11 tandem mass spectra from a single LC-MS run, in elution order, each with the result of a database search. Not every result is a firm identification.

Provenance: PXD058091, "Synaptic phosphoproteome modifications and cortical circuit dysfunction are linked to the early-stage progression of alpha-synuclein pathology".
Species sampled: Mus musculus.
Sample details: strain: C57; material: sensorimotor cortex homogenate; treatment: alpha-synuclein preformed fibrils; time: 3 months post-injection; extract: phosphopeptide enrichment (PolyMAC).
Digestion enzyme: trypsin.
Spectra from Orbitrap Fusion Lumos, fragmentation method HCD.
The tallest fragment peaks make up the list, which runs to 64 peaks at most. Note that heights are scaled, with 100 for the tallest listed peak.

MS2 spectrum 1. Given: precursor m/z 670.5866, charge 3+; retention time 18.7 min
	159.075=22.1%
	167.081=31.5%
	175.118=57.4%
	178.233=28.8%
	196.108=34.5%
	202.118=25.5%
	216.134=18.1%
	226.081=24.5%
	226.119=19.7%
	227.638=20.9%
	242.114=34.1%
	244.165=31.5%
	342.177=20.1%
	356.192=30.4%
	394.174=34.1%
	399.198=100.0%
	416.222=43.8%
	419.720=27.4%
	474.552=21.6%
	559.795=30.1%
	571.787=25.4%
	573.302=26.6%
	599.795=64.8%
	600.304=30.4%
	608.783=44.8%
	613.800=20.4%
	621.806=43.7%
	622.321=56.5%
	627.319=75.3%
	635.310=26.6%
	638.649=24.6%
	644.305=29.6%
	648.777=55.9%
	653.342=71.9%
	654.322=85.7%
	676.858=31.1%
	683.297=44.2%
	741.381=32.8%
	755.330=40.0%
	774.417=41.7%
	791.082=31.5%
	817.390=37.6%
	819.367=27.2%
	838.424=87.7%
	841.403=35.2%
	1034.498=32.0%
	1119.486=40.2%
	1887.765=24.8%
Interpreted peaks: 159.08 is b2; 216.13 is y2-H2O; 394.17 is y3; 419.72 is y7 2+; 683.30 is y12-H3PO4 2+; 741.38 is y6; 755.33 is y14-H3PO4 2+; 838.42 is y7
Potential peptides:
- GTEDGSGS[+79.9663]PHS[+79.9663]PPHLC[+57.0215]SK	fairly high
Bond coverage: 4 of 17; Protein match: Serine/threonine-protein kinase WNK1 (Wnk1, P83741); Location: 2017-2034

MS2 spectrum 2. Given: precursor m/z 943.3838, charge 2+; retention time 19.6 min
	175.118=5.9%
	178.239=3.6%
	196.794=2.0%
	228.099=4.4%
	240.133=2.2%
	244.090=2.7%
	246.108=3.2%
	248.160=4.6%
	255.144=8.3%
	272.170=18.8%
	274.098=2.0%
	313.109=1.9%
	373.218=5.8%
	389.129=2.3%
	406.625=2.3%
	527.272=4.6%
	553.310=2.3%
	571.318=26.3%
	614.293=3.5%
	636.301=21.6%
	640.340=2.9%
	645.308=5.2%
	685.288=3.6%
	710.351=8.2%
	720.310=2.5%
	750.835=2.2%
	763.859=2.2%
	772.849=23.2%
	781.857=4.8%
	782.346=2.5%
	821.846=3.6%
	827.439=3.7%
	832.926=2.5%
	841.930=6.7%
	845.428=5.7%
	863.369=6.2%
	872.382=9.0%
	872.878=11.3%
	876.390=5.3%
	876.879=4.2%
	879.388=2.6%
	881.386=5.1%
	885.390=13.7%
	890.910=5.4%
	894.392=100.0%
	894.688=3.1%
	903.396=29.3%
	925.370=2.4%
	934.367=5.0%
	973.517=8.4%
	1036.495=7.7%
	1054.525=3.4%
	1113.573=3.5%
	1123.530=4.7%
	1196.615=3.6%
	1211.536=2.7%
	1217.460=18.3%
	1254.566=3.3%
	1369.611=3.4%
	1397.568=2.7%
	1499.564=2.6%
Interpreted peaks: 175.12 is y1; 244.09 is b3; 255.14 is y2-NH3; 272.17 is y2; 313.11 is b4-H2O; 373.22 is y3; 389.13 is int DSAD; 553.31 is y5-H2O; 571.32 is y5; 636.30 is y11-H3PO4 2+; 640.34 is y6-H3PO4; 685.29 is y11 2+; 720.31 is y6-H2O; 772.85 is y14-H3PO4 2+; 894.39 is parent-H3PO4 2+; 934.37 is parent-H2O 2+; 1217.46 is b12-H3PO4
Potential peptides:
- AGDSADMSPC[+57.0215]RS[+79.9663]PTTPR	high
Bond coverage: 6 of 16; Protein match: Ras-specific guanine nucleotide-releasing factor 2 (Rasgrf2, P70392); Location: 794-810

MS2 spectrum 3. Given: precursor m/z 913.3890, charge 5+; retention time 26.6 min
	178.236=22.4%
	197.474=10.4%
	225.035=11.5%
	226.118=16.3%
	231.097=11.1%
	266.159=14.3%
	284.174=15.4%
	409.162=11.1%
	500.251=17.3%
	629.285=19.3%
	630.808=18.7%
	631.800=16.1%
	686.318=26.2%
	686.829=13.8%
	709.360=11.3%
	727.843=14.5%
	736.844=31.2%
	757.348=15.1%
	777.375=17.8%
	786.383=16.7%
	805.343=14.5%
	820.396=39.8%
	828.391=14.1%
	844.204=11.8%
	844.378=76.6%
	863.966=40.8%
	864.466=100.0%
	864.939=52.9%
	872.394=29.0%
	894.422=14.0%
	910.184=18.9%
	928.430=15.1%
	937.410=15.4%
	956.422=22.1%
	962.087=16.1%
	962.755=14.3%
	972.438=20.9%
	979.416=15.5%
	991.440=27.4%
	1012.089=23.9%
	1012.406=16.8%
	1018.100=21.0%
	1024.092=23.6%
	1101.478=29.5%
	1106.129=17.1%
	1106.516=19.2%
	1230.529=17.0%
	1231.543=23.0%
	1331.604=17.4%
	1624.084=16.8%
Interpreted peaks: 266.16 is y2-H2O; 284.17 is y2; 500.25 is y4; 629.29 is y5; 686.32 is b12 2+; 727.84 is b13-H2O 2+; 736.84 is b13 2+; 757.35 is y6; 777.38 is b14-H2O 2+; 786.38 is b14 2+; 820.40 is b7; 828.39 is b15-NH3 2+; 844.38 is y7; 937.41 is b24 3+; 972.44 is y8; 1101.48 is y9; 1106.52 is b10; 1230.53 is y10
Potential peptides:
- RQSGLYDGQTHQTVTNC[+57.0215]AQDRES[+79.9663]PDGSYTEEQSQESEHK	low
- RQSGLYDGQTHQTVTNC[+57.0215]AQDRESPDGS[+79.9663]YTEEQSQESEHK	very low
- RQSGLYDGQTHQTVT[+79.9663]NC[+57.0215]AQDRESPDGSYTEEQSQESEHK	very low

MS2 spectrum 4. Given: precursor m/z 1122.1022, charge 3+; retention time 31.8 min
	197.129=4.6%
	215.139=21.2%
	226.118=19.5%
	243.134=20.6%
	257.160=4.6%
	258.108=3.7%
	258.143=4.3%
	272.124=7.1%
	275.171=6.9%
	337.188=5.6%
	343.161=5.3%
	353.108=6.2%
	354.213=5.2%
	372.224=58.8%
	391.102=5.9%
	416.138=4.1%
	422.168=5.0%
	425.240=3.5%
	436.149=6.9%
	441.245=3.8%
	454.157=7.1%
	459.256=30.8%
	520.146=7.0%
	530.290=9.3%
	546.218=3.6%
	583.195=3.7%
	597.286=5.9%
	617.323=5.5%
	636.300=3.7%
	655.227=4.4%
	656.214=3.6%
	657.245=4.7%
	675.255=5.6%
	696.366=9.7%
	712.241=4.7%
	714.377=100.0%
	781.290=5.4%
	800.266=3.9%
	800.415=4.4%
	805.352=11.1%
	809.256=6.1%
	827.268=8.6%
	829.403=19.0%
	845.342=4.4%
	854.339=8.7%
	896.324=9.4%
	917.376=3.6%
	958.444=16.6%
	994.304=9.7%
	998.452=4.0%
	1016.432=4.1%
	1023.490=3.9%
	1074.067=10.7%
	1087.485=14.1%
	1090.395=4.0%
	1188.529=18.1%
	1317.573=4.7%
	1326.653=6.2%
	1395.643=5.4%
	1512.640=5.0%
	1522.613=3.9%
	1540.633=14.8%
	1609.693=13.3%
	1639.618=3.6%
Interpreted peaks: 215.14 is a2; 226.12 is int QP; 243.13 is b2; 257.16 is y2-H2O; 258.11 is int QE; 258.14 is y2-NH3; 272.12 is int VGD; 275.17 is y2; 343.16 is int PSAS; 354.21 is y3-H2O; 372.22 is y3; 416.14 is int EGDN; 441.25 is y4-H2O; 459.26 is y4; 530.29 is y5; 597.29 is b6-H2O; 617.32 is y6; 696.37 is y7-H2O; 714.38 is y7; 829.40 is y8; 854.34 is y16-H3PO4 2+; 958.44 is y9; 1087.49 is y10; 1188.53 is y11; 1317.57 is y12
Potential peptides:
- ELVGDTGSQEGDNEQPS[+79.9663]GS[+79.9663]ETEEDPSASPQK	medium
- ELVGDTGS[+79.9663]QEGDNEQPS[+79.9663]GSETEEDPSASPQK	very low
- ELVGDT[+79.9663]GSQEGDNEQPS[+79.9663]GSETEEDPSASPQK	very low
- ELVGDTGS[+79.9663]QEGDNEQPSGS[+79.9663]ETEEDPSASPQK	very low
Protein match: Small integral membrane protein 13 (Smim13, E9Q942); Location: 43-73

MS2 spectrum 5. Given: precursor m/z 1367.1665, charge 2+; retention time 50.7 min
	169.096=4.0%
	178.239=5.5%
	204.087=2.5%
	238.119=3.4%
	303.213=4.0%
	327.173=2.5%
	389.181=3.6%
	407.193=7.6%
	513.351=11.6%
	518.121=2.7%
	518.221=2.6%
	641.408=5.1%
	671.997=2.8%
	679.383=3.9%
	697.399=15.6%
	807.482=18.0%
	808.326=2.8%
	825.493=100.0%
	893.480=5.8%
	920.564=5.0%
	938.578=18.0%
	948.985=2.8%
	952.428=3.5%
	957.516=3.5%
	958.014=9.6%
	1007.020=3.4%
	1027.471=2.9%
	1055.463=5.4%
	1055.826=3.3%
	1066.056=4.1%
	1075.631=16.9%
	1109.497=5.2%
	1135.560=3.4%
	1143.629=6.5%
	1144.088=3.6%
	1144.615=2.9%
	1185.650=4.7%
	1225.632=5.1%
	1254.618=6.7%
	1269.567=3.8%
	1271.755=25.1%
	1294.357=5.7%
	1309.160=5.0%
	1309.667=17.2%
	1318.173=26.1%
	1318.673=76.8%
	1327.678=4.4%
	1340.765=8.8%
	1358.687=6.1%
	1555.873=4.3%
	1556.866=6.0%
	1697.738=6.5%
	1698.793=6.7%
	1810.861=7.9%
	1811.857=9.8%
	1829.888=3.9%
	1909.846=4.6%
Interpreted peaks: 169.10 is b2-H2O; 303.21 is y2; 389.18 is b4-H2O; 407.19 is b4; 513.35 is y4; 641.41 is y5; 679.38 is int PSQPIR; 807.48 is y7-H2O; 825.49 is y7; 920.56 is y8-H2O; 938.58 is y8; 952.43 is b9; 957.52 is y17-H3PO4 2+; 1075.63 is y9; 1271.76 is y11; 1318.17 is parent-H3PO4 2+; 1318.67 is parent-H3PO4 2+ iso1; 1340.77 is y12-H3PO4; 1555.87 is y14-H3PO4; 1556.87 is y14-H3PO4 iso1; 1810.86 is b17-H3PO4; 1811.86 is b17-H3PO4 iso1
Potential peptides:
- SVYGVTDETQSQS[+79.9663]PVHIPSQPIRK	fairly high
- SVYGVTDETQS[+79.9663]QSPVHIPSQPIRK	very low
Bond coverage: 9 of 23; Protein match: Regulator of G-protein signaling 6 (Rgs6, Q9Z2H2); Location: 232-255

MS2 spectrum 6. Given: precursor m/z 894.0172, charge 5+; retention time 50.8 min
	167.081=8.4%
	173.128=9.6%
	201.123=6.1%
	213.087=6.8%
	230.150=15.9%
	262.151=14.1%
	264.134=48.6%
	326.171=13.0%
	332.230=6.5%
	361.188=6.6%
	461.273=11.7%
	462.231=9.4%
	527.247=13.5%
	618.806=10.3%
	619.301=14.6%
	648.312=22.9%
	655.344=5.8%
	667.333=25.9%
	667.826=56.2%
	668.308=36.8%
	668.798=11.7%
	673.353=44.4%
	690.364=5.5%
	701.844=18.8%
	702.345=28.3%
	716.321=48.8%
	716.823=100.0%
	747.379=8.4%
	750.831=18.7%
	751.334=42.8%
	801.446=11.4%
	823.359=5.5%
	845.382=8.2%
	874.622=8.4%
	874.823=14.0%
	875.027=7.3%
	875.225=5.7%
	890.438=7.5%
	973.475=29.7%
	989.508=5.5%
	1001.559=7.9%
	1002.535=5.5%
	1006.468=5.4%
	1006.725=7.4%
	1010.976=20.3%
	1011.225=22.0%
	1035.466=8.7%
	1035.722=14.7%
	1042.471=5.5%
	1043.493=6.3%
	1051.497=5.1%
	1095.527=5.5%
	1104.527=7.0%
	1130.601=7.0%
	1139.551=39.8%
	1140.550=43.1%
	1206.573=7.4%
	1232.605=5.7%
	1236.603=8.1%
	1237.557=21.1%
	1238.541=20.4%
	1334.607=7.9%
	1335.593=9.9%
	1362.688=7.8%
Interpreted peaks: 173.13 is a2; 201.12 is b2; 262.15 is b5-H2O 2+; 332.23 is y3; 461.27 is y4; 655.34 is y6-H2O; 673.35 is y6; 801.45 is y7; 1001.56 is y9; 1035.47 is b27 3+; 1051.50 is y19 2+; 1130.60 is y10; 1238.54 is y32 3+; 1362.69 is y12
Potential peptides:
- VTKPDLVHQEAVDKEESY[+79.9663]ESSGEHESLTMESLKPDEGKK	low
- VTKPDLVHQEAVDKEES[+79.9663]YESSGEHESLTMESLKPDEGKK	very low
- VTKPDLVHQEAVDKEESYES[+79.9663]SGEHESLTMESLKPDEGKK	very low

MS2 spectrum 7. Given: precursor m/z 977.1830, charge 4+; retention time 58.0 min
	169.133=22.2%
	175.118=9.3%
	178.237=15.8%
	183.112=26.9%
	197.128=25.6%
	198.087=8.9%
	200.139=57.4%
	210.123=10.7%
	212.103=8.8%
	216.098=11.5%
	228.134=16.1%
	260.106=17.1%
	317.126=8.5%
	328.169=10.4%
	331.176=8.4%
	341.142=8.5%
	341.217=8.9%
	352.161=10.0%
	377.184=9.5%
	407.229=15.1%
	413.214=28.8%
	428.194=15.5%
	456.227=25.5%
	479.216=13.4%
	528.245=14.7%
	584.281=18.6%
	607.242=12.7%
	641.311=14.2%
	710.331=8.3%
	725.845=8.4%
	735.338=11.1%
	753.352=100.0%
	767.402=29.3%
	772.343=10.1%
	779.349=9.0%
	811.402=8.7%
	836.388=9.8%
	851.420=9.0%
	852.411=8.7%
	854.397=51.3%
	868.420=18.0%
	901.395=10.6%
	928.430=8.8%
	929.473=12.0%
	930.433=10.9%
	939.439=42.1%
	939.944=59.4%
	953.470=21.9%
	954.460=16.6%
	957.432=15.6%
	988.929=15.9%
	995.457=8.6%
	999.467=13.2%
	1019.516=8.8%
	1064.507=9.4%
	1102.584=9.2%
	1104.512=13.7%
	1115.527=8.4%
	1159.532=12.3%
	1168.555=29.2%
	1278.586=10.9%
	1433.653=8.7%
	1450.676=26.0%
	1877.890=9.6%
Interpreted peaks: 169.13 is int VP-CO; 197.13 is int VP; 198.09 is int SQ-H2O; 200.14 is a2; 210.12 is b2-H2O; 212.10 is int PGG; 216.10 is int SQ; 228.13 is b2; 260.11 is int MQ; 317.13 is int MQG; 328.17 is int PVM; 341.14 is int PQD; 377.18 is y6 2+; 407.23 is b4-NH3; 413.21 is y3; 456.23 is int PVMQ; 528.25 is y4; 584.28 is int PVMQGA; 607.24 is int PQDHE; 725.85 is y13 2+; 735.34 is y6-H2O; 753.35 is y6; 811.40 is b8; 836.39 is y7-H2O; 851.42 is b9-NH3; 854.40 is y7; 868.42 is b9; 939.44 is y18-H3PO4 2+; 939.94 is y18-H3PO4 2+ iso1; 953.47 is y8; 999.47 is b10; 1064.51 is y9-NH3; 1168.56 is y10; 1278.59 is y11-H2O; 1433.65 is y13-NH3; 1450.68 is y13; 1877.89 is y18-H3PO4
Potential peptides:
- QVPVMQGAGMQGASMQGGSQPGGFS[+79.9663]PGQSQVTPQDHEK	fairly high
Bond coverage: 11 of 37; Protein match: Cleavage stimulation factor subunit 2 (Cstf2, Q8BIQ5); Location: 503-540

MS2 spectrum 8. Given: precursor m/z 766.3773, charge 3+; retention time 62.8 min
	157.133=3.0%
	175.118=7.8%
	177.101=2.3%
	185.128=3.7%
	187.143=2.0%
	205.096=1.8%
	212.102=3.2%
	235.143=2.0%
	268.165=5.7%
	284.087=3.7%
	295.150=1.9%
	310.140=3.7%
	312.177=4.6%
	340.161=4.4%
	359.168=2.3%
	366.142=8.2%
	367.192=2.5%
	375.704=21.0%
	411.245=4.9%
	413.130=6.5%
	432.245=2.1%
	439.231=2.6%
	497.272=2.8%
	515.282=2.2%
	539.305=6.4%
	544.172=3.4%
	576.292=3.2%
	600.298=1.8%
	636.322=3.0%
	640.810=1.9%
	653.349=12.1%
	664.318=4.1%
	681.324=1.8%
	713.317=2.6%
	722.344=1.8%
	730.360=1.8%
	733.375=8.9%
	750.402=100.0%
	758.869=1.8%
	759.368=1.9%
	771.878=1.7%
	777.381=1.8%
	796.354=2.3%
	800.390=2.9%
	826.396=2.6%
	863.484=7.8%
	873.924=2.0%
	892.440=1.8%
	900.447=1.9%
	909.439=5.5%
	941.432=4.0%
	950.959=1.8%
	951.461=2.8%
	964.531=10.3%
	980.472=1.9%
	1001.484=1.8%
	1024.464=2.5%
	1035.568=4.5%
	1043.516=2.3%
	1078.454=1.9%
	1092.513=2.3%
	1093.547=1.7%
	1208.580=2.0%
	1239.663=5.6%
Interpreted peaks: 175.12 is y1; 730.36 is y12 2+; 800.39 is y6; 909.44 is y16-H2O 2+; 951.46 is y8-NH3
Potential peptides:
- NLPHTAGM[+15.9949]PTRHPAHT[+79.9663]PLPR	low

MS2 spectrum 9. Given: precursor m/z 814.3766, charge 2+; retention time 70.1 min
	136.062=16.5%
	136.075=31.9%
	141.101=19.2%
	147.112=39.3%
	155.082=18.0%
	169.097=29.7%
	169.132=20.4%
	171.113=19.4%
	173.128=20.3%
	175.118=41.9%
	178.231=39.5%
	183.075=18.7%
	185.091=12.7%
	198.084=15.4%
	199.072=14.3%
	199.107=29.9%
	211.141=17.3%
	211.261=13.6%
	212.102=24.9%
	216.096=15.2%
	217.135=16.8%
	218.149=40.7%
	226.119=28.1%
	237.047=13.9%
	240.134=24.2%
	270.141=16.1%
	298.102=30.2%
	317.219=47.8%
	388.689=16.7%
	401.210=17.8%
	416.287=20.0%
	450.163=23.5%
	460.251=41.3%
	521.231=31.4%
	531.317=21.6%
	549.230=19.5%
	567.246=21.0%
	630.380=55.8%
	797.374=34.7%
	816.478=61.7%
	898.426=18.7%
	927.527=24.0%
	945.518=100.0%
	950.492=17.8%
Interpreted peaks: 147.11 is y1; 183.08 is b2-H2O; 218.15 is y2; 298.10 is b3-H2O; 317.22 is y3; 416.29 is y4; 531.32 is y5; 630.38 is y6; 816.48 is y8; 945.52 is y9
Potential peptides:
- EADT[+79.9663]SVESVVDVVAK	low
- EADTS[+79.9663]VESVVDVVAK	low
Protein match: Transmembrane protein 200C (Tmem200c, J3QK46); Location: 559-573

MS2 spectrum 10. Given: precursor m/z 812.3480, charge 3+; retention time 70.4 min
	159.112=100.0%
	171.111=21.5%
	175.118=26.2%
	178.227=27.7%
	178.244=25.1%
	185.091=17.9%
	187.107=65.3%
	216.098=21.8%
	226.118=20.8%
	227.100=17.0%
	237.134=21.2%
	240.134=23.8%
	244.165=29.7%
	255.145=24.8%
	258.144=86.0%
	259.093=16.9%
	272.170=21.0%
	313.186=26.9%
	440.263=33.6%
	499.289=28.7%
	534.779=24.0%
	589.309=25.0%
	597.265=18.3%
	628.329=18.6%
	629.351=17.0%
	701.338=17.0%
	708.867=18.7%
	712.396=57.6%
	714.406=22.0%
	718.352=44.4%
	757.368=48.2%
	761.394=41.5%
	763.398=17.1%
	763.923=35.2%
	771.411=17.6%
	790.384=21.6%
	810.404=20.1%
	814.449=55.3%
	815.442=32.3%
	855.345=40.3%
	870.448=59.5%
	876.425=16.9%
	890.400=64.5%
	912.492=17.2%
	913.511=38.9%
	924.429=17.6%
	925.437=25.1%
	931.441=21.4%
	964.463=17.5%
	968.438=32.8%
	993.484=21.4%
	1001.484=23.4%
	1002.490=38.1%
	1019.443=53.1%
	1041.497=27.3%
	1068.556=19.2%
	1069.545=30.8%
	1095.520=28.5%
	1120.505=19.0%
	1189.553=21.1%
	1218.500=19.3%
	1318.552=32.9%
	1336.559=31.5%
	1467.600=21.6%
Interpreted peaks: 244.17 is y2; 313.19 is y3-H3PO4; 499.29 is y5-H3PO4; 589.31 is b5; 597.27 is y5; 628.33 is y6-H3PO4; 718.35 is b6; 757.37 is b7-H2O; 855.35 is y7; 870.45 is y8-H3PO4; 890.40 is b8; 968.44 is y8; 1019.44 is b9; 1218.50 is b11-NH3; 1318.55 is b12-H2O; 1336.56 is b12; 1467.60 is b13
Potential peptides:
- DRFGLEGDEESTMLEESVS[+79.9663]PK	high
Bond coverage: 9 of 20; Protein match: Talin-2 (Tln2, Q71LX4); Location: 410-430

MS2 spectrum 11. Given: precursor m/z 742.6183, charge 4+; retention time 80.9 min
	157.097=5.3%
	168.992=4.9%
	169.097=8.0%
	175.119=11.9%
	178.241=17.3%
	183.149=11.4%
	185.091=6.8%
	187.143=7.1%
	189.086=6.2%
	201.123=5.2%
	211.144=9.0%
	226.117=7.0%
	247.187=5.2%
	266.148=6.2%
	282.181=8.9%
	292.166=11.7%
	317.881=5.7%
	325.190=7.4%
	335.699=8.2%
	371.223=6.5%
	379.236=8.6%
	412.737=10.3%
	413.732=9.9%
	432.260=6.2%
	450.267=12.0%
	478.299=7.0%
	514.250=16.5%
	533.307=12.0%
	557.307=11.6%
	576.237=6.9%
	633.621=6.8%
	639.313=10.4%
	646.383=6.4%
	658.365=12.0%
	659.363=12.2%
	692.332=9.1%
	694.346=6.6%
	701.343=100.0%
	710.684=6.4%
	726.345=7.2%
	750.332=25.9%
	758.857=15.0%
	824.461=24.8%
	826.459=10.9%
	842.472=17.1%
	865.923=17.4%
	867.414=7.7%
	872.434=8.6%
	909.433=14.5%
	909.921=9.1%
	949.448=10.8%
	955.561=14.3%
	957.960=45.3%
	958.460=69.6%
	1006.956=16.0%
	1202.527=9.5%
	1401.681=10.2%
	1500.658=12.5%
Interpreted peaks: 157.10 is int PS-CO; 169.10 is int PA; 175.12 is y1; 183.15 is int PL-CO; 185.09 is int PS; 189.09 is int ST; 211.14 is int PL; 266.15 is int PAP; 282.18 is int APL; 292.17 is b2; 335.70 is b6 2+; 371.22 is b7 2+; 379.24 is int PAPL; 412.74 is b8-H2O 2+; 413.73 is y7-H3PO4 2+; 432.26 is y3; 514.25 is int PSTLD; 557.31 is b5; 658.37 is y5; 701.34 is y12-H3PO4 2+; 750.33 is y12 2+; 758.86 is y13-H3PO4 2+; 824.46 is b8-H2O; 826.46 is y7-H3PO4; 842.47 is b8; 865.92 is y15-H3PO4 2+; 909.43 is y16-H3PO4 2+; 955.56 is b9; 957.96 is y17-H3PO4 2+; 958.46 is y17-H3PO4 2+ iso1; 1006.96 is y17 2+; 1202.53 is y9; 1401.68 is y12-H3PO4
Potential peptides:
- YKPAPLATLPSTLDPAEYDVS[+79.9663]PETRR	high
Bond coverage: 11 of 25; Protein match: NADH dehydrogenase [ubiquinone] 1 beta subcomplex subunit 4 (Ndufb4, Q9CQC7); Location: 6-31